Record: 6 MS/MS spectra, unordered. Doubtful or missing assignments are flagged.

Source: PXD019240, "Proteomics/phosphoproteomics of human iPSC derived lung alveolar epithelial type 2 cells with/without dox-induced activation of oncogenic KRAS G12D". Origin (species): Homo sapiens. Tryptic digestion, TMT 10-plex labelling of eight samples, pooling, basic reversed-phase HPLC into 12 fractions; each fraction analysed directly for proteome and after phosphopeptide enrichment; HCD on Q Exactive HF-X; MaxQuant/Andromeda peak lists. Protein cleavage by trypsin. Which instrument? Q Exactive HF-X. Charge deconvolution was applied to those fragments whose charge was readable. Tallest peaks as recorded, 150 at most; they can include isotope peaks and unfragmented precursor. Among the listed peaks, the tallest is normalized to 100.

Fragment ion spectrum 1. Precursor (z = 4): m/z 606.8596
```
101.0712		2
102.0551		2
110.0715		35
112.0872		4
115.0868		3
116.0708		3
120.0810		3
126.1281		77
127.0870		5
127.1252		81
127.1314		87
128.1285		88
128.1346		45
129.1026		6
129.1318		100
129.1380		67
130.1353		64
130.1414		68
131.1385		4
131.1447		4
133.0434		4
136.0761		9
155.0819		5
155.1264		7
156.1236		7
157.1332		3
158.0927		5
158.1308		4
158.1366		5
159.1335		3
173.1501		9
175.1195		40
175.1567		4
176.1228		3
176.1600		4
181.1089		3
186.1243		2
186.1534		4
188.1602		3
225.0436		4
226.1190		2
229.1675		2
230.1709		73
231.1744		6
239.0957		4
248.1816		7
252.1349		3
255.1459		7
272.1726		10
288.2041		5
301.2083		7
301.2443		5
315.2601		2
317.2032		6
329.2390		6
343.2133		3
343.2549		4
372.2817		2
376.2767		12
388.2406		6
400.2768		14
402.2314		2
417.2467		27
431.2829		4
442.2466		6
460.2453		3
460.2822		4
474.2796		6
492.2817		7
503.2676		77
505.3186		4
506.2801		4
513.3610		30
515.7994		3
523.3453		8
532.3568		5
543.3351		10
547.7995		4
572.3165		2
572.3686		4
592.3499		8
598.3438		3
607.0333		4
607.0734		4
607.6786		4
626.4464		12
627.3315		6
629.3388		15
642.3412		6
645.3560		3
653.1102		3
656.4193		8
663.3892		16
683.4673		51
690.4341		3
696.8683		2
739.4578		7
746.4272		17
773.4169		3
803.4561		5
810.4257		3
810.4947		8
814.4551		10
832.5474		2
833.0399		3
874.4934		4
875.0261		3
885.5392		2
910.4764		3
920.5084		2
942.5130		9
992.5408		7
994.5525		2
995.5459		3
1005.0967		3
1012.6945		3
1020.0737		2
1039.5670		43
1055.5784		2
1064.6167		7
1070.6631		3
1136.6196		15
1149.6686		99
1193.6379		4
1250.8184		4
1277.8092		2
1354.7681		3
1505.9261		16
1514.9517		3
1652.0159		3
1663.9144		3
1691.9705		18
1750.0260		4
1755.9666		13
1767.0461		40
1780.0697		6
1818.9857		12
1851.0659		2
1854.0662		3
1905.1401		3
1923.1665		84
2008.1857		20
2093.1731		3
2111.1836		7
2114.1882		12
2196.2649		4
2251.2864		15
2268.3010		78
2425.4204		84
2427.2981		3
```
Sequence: [+229.1629]-SADPLK[+229.1629]SK[+229.1629]HQLDLER
Probability: 99%
Mods: a TMT 6/10/11-plex tag on the N-terminus, a TMT 6/10/11-plex tag on K6 and a TMT 6/10/11-plex tag on K8
Error: -0.5 ppm
Explained intensity: 48%
Backbone bonds with an ion: 9 of 14
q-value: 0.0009
Source protein: Calpain-7 (CAPN7, Q9Y6W3)
Annotated peaks:
- imm. Q, 101.0712
- imm. E, 102.0551
- imm. H, 110.0715
- imm. R-NH3, 112.0872
- tag reporter, 126.1281
- tag reporter, 127.1252
- tag reporter, 127.1314
- tag reporter, 128.1285
- tag reporter, 128.1346
- tag reporter, 129.1318
- tag reporter, 129.1380
- tag reporter, 130.1353
- tag reporter, 130.1414
- tag reporter, 131.1385
- tag reporter, 131.1447
- y(1)-NH3, 158.0927
- y(1), 175.1195
- y(1) isotope, 176.1228
- cleaved tag, 230.1709
- cleaved tag isotope, 231.1744
- b(1), 317.2032
- b(2), 388.2406
- y(3), 417.2467
- b(3), 503.2676
- y(5), 645.3560
- y(6), 773.4169
- y(7), 910.4764
- b(6), 1070.6631
- y(9), 1354.7681
- b(8), 1514.9517
- b(9), 1652.0159
- b(10), 1780.0697
- y(12)-NH3, 1905.1401
- b(12), 2008.1857

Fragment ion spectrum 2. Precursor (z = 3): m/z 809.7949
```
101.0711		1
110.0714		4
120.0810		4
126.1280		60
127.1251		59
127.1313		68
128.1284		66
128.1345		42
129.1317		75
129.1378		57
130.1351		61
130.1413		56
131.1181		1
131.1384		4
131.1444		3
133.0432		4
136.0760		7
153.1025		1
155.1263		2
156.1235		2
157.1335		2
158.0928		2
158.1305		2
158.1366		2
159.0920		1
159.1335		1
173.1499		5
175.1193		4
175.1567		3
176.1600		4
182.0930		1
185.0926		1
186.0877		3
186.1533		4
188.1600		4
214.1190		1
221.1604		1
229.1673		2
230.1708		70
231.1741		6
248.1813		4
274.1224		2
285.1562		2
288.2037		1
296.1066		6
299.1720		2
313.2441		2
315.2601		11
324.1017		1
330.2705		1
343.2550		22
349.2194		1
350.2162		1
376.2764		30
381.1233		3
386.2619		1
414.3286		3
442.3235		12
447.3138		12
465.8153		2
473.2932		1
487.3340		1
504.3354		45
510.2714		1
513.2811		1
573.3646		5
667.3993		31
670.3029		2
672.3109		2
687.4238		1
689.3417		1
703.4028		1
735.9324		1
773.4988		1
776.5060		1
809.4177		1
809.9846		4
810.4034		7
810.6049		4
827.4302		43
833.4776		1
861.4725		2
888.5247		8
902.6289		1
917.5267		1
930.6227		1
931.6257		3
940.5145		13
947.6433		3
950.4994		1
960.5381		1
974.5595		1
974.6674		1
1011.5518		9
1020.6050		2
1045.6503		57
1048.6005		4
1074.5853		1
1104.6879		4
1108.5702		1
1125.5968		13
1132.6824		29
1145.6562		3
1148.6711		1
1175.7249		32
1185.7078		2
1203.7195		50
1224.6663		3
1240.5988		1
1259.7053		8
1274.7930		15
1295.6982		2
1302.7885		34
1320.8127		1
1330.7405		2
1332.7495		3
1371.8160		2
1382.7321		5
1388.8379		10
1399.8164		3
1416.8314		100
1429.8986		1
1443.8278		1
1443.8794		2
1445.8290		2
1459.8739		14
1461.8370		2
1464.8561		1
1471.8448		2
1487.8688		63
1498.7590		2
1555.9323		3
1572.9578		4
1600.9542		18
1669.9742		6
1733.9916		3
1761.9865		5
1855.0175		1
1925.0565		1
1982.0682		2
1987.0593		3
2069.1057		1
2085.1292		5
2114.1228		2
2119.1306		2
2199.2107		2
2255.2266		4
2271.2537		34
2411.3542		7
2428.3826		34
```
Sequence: [+229.1629]-LVMK[+229.1629]DSAVNAIC[+57.0215]YGAK[+229.1629]
Probability: 99%
Mods: a TMT 6/10/11-plex tag on the N-terminus, a TMT 6/10/11-plex tag on K4, carbamidomethylation on C12 and a TMT 6/10/11-plex tag on K16
Error: -0.2 ppm
Explained intensity: 84%
Backbone bonds with an ion: 15 of 15
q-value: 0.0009
Source protein: H/ACA ribonucleoprotein complex subunit DKC1 (DKC1, O60832)
Annotated peaks:
- tag reporter, 126.1280
- tag reporter, 127.1251
- tag reporter, 127.1313
- tag reporter, 128.1284
- tag reporter, 128.1345
- tag reporter, 129.1317
- tag reporter, 129.1378
- tag reporter, 130.1351
- tag reporter, 130.1413
- tag reporter, 131.1384
- tag reporter, 131.1444
- imm. C(cam), 133.0432
- imm. Y, 136.0760
- internal NA-CO, 158.0928
- internal NA, 186.0877
- internal VN, 214.1190
- cleaved tag, 230.1708
- cleaved tag isotope, 231.1741
- internal IC[+57.0215], 274.1224
- internal AVN, 285.1562
- internal C[+57.0215]Y-CO, 296.1066
- internal NAI, 299.1720
- a(1), 315.2601
- internal C[+57.0215]Y, 324.1017
- b(1), 343.2550
- y(1), 376.2764
- internal C[+57.0215]YG, 381.1233
- a(2), 414.3286
- b(2), 442.3235
- y(2), 447.3138
- b(4) 2+, 465.8153
- internal K[+229.1629]D, 473.2932
- y(3), 504.3354
- b(3), 573.3646
- y(4), 667.3993
- internal VMK[+229.1629]D, 703.4028
- y(5), 827.4302
- a(4), 902.6289
- b(4), 930.6227
- y(6), 940.5145
- y(7), 1011.5518
- b(5), 1045.6503
- a(6), 1104.6879
- y(8)-NH3, 1108.5702
- y(8), 1125.5968
- b(6), 1132.6824
- a(7), 1175.7249
- b(7)-H2O, 1185.7078
- b(7), 1203.7195
- y(9), 1224.6663
- a(8), 1274.7930
- y(10), 1295.6982
- b(8), 1302.7885
- y(11), 1382.7321
- a(9), 1388.8379
- b(9)-NH3, 1399.8164
- b(9), 1416.8314
- a(10), 1459.8739
- b(10), 1487.8688
- a(11), 1572.9578
- b(11), 1600.9542
- y(13), 1855.0175
- y(15), 2085.1292

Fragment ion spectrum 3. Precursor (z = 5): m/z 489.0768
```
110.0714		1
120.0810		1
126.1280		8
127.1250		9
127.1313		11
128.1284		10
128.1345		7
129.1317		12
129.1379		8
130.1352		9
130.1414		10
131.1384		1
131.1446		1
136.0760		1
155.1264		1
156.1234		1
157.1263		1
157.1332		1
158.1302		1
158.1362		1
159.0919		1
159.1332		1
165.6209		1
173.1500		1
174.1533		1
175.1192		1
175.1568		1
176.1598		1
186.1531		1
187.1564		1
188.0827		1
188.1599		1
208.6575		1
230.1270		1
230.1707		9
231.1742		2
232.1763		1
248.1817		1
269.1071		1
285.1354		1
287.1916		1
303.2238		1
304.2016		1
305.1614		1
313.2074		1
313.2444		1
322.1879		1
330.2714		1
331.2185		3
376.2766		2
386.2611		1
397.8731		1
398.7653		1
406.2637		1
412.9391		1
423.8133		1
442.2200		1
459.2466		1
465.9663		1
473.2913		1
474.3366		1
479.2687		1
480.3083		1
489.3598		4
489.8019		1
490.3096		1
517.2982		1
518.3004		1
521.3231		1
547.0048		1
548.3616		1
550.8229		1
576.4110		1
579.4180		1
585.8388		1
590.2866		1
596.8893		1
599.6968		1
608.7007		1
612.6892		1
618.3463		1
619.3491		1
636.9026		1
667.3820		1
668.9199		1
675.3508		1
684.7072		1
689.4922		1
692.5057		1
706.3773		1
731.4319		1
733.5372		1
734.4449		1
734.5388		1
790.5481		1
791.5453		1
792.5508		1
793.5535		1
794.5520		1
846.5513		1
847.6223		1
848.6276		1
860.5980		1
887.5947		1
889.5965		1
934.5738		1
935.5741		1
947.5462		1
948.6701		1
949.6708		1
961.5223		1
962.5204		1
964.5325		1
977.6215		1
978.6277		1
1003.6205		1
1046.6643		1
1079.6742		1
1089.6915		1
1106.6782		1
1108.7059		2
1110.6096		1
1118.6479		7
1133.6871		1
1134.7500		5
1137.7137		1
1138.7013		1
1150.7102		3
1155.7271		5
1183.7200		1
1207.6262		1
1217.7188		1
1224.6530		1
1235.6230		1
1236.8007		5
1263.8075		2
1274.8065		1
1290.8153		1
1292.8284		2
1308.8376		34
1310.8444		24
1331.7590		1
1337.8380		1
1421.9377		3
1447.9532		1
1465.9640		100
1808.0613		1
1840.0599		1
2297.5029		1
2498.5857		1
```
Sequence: [+229.1629]-TLSK[+229.1629]DDVNYK[+229.1629]MHFR
Probability: 90%
Mods: a TMT 6/10/11-plex tag on the N-terminus, a TMT 6/10/11-plex tag on K4 and a TMT 6/10/11-plex tag on K10
Error: -1.2 ppm
Explained intensity: 35%
Backbone bonds with an ion: 10 of 13
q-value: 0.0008
Source protein: Phosphatidylserine synthase 1 (PTDSS1, P48651)
Annotated peaks:
- imm. H, 110.0714
- imm. F, 120.0810
- tag reporter, 126.1280
- tag reporter, 127.1250
- tag reporter, 127.1313
- tag reporter, 128.1284
- tag reporter, 128.1345
- tag reporter, 129.1317
- tag reporter, 129.1379
- tag reporter, 130.1352
- tag reporter, 130.1414
- tag reporter, 131.1384
- tag reporter, 131.1446
- imm. Y, 136.0760
- y(1), 175.1192
- y(3) 2+, 230.1270
- cleaved tag, 230.1707
- cleaved tag isotope, 231.1742
- cleaved tag 2nd isotope, 232.1763
- a(1), 303.2238
- y(2)-NH3, 305.1614
- y(2), 322.1879
- b(1), 331.2185
- y(3)-NH3, 442.2200
- y(3), 459.2466
- b(6)-H2O 2+, 550.8229
- y(4), 590.2866
- y(5), 947.5462
- b(5), 1003.6205
- y(6), 1110.6096
- b(6), 1118.6479
- y(7)-NH3, 1207.6262
- b(7), 1217.7188
- y(7), 1224.6530
- b(8), 1331.7590

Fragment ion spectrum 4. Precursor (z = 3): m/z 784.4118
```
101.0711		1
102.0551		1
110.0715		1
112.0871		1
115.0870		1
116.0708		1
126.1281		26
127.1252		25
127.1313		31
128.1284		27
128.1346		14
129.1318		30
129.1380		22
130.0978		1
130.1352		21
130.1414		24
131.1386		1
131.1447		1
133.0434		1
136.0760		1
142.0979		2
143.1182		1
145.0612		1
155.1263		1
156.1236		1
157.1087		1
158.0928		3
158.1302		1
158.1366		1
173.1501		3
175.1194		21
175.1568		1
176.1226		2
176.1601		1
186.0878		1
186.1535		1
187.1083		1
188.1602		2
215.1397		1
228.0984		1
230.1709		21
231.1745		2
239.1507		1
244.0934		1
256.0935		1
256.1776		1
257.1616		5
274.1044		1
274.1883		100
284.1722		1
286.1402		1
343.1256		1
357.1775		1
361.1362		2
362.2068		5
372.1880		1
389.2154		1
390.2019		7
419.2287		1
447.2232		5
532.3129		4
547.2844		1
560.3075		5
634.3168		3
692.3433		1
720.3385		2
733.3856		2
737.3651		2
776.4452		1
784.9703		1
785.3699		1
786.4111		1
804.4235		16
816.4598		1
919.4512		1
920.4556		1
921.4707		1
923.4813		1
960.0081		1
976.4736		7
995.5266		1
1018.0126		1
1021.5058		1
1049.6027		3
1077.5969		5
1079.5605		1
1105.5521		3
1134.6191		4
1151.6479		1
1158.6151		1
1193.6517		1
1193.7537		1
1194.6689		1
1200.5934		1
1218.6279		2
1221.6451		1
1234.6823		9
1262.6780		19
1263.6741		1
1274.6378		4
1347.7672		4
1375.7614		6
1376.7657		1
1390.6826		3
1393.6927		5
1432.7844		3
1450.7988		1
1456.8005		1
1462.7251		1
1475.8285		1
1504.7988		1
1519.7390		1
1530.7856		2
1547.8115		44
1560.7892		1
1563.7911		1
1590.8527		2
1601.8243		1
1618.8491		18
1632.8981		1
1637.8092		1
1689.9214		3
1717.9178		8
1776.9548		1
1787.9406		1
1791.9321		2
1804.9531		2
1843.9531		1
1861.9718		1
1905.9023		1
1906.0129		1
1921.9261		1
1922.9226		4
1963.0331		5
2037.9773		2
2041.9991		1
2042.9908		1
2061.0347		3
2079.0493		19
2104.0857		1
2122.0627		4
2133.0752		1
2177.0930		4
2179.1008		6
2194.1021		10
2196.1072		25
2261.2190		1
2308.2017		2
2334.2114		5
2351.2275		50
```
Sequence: [+229.1629]-C[+57.0215]GIC[+57.0215]K[+229.1629]GQLGDAVSGTDVR
Probability: 99%
Mods: a TMT 6/10/11-plex tag on the N-terminus, carbamidomethylation on C1, carbamidomethylation on C4 and a TMT 6/10/11-plex tag on K5
Error: -0.1 ppm
Explained intensity: 81%
Backbone bonds with an ion: 17 of 17
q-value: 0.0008
Source protein: LIM and calponin homology domains-containing protein 1 (LIMCH1, Q9UPQ0)
Annotated peaks:
- imm. Q, 101.0711
- imm. R-NH3, 112.0871
- tag reporter, 126.1281
- tag reporter, 127.1252
- tag reporter, 127.1313
- tag reporter, 128.1284
- tag reporter, 128.1346
- tag reporter, 129.1318
- tag reporter, 129.1380
- tag reporter, 130.1352
- tag reporter, 130.1414
- tag reporter, 131.1386
- tag reporter, 131.1447
- imm. C(cam), 133.0434
- internal SG, 145.0612
- y(1)-H2O, 157.1087
- y(1)-NH3, 158.0928
- y(1), 175.1194
- y(1) isotope, 176.1226
- internal GQ, 186.0878
- internal VS, 187.1083
- cleaved tag, 230.1709
- cleaved tag isotope, 231.1745
- internal GDA, 244.0934
- internal GTD-H2O, 256.0935
- y(2)-H2O, 256.1776
- y(2)-NH3, 257.1616
- internal GTD, 274.1044
- y(2), 274.1883
- internal LGD, 286.1402
- internal LGDA, 357.1775
- internal SGTD, 361.1362
- a(1), 362.2068
- y(3)-NH3, 372.1880
- y(3), 389.2154
- b(1), 390.2019
- a(2), 419.2287
- b(2), 447.2232
- a(3), 532.3129
- y(5), 547.2844
- b(3), 560.3075
- y(6), 634.3168
- a(4), 692.3433
- b(4), 720.3385
- y(7), 733.3856
- y(8)-H2O, 786.4111
- y(8), 804.4235
- y(9), 919.4512
- y(10), 976.4736
- a(5), 1049.6027
- b(5), 1077.5969
- b(6), 1134.6191
- y(12)-NH3, 1200.5934
- a(7), 1234.6823
- b(7), 1262.6780
- b(7) isotope, 1263.6741
- y(13), 1274.6378
- a(8), 1347.7672
- b(8), 1375.7614
- b(8) isotope, 1376.7657
- b(9), 1432.7844
- b(10)-NH3, 1530.7856
- b(10), 1547.8115
- a(11), 1590.8527
- b(11)-NH3, 1601.8243
- b(11), 1618.8491
- a(12), 1689.9214
- b(12), 1717.9178
- a(13), 1776.9548
- y(15), 1791.9321
- b(13), 1804.9531
- b(14)-H2O, 1843.9531
- b(14), 1861.9718
- b(15), 1963.0331
- b(16)-NH3, 2061.0347
- p, 2351.2275

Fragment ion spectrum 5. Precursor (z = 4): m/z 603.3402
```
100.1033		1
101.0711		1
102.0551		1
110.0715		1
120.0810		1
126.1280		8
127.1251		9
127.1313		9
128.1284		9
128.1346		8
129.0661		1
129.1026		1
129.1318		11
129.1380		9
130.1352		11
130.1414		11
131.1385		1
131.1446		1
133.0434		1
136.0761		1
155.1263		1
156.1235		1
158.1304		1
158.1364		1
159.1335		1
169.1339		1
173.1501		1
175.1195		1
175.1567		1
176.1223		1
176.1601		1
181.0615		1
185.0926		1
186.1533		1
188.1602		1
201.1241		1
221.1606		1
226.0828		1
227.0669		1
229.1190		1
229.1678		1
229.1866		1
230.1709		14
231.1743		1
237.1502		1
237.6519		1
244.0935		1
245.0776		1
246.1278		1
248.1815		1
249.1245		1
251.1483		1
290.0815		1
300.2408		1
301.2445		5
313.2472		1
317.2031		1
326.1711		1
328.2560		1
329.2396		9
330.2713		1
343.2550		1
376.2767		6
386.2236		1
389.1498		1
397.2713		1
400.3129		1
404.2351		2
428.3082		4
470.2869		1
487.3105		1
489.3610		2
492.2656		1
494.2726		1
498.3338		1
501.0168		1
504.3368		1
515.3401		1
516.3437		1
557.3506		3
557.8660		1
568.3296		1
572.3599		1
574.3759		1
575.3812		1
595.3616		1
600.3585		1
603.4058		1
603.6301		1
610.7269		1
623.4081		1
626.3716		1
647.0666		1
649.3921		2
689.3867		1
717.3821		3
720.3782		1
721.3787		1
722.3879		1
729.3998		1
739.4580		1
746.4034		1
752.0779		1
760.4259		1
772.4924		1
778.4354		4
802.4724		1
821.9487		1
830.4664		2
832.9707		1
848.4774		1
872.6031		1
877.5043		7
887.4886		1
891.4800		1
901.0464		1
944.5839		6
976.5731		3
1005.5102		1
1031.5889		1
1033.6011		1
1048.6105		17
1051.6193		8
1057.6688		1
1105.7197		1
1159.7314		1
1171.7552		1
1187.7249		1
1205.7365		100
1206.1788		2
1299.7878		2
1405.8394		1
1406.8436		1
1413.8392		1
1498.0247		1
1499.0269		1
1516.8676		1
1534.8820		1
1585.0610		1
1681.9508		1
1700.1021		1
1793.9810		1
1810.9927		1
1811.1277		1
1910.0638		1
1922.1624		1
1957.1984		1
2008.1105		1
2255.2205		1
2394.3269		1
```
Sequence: [+229.1629]-SSPVEFEC[+57.0215]INEK[+229.1629]K[+229.1629]R
Probability: 60%
Annotated peaks:
- imm. E, 102.0551
- imm. F, 120.0810
- tag reporter, 126.1280
- tag reporter, 127.1251
- tag reporter, 127.1313
- tag reporter, 128.1284
- tag reporter, 128.1346
- tag reporter, 129.1318
- tag reporter, 129.1380
- tag reporter, 130.1352
- tag reporter, 130.1414
- tag reporter, 131.1385
- tag reporter, 131.1446
- imm. C(cam), 133.0434
- y(1), 175.1195
- y(1) isotope, 176.1223
- cleaved tag, 230.1709
- cleaved tag isotope, 231.1743
- b(1), 317.2031
- b(2)-H2O, 386.2236
- b(2), 404.2351
- y(2)-NH3, 515.3401
- y(5)-H2O 2+, 557.8660
- a(4), 572.3599
- b(4), 600.3585
- y(6) 2+, 623.4081
- b(5), 729.3998
- y(9)-NH3 2+, 832.9707
- y(3)-NH3, 872.6031
- b(7), 1005.5102
- y(7), 1405.8394
- y(8)-H2O, 1516.8676
- y(8), 1534.8820
- y(9), 1681.9508
- y(10)-NH3, 1793.9810
- y(10), 1810.9927
- y(11), 1910.0638

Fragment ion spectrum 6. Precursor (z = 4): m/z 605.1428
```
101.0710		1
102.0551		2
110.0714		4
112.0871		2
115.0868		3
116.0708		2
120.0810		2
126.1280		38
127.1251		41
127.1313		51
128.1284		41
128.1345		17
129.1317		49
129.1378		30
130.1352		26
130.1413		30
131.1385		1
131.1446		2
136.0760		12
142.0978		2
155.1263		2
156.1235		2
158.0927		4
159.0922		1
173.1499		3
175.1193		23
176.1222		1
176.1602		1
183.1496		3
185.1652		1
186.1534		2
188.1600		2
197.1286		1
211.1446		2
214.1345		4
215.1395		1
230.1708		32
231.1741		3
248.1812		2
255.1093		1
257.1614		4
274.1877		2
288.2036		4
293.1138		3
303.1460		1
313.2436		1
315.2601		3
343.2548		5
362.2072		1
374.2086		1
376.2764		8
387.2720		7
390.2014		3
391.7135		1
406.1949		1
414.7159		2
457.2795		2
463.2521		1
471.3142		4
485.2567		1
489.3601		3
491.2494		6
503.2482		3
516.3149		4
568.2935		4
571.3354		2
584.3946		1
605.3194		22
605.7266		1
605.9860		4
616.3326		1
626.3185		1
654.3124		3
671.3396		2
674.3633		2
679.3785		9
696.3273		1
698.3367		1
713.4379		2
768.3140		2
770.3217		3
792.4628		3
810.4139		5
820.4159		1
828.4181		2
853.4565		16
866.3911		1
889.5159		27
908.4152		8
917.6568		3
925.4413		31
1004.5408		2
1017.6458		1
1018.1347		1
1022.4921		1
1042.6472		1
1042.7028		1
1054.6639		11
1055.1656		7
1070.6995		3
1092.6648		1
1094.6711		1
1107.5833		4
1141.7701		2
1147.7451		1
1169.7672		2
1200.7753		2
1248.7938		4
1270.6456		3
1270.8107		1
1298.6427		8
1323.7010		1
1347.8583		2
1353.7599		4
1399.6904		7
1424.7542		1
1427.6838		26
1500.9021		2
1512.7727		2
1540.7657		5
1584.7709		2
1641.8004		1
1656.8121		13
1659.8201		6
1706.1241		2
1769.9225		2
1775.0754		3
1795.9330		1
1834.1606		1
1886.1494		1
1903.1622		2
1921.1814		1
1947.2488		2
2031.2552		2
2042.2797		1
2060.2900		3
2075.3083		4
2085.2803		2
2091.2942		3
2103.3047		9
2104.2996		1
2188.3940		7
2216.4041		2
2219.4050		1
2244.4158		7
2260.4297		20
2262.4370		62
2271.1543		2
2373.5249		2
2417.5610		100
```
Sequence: [+229.1629]-LQLEK[+229.1629]VTTEAK[+229.1629]LK[+229.1629]
Probability: 90%
Mods: a TMT 6/10/11-plex tag on the N-terminus, a TMT 6/10/11-plex tag on K5, a TMT 6/10/11-plex tag on K11 and a TMT 6/10/11-plex tag on K13
Error: -0.8 ppm
Explained intensity: 49%
Backbone bonds with an ion: 10 of 12
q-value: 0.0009
Source protein: Myosin-9 (MYH9, P35579)
Annotated peaks:
- imm. Q, 101.0710
- imm. E, 102.0551
- tag reporter, 126.1280
- tag reporter, 127.1251
- tag reporter, 127.1313
- tag reporter, 128.1284
- tag reporter, 128.1345
- tag reporter, 129.1317
- tag reporter, 129.1378
- tag reporter, 130.1352
- tag reporter, 130.1413
- tag reporter, 131.1385
- tag reporter, 131.1446
- cleaved tag, 230.1708
- cleaved tag isotope, 231.1741
- a(1), 315.2601
- b(1), 343.2548
- y(1), 376.2764
- b(2), 471.3142
- y(2), 489.3601
- b(3), 584.3946
- b(4), 713.4379
- y(4), 917.6568
- a(5), 1042.7028
- b(5), 1070.6995
- a(6), 1141.7701
- y(6), 1147.7451
- b(6), 1169.7672
- y(7), 1248.7938
- b(7), 1270.8107
- y(8), 1347.8583
- b(9), 1500.9021
- y(10), 1834.1606
- y(11), 1947.2488
- b(12), 2042.2797
- y(12), 2075.3083
- p, 2417.5610